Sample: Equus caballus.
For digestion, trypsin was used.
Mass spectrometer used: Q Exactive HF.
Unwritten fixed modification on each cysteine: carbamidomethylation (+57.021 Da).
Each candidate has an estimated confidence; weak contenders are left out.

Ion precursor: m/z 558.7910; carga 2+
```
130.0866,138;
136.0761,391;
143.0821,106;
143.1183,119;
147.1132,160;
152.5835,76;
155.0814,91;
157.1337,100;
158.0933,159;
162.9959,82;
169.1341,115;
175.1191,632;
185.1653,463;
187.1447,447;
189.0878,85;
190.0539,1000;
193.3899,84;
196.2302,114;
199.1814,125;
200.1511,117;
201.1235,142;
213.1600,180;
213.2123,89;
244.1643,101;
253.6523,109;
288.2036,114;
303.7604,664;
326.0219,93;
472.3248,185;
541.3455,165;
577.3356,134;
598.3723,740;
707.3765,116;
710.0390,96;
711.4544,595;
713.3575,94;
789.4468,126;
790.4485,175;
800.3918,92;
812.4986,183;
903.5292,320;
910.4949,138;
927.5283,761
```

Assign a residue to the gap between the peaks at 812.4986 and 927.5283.
The gap is 115.0297, which matches aspartate (D), residue mass 115.0269.

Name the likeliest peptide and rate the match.
[Acetyl]-M[Oxidation]DTIGPVGLR, probability 0.99

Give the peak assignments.
internal GP: 155.0814
y1-NH3: 158.0933
y1: 175.1191
b1: 190.0539
y2: 288.2036
y5: 541.3455
y6: 598.3723
y7: 711.4544
y8: 812.4986
y9-NH3: 910.4949
y9: 927.5283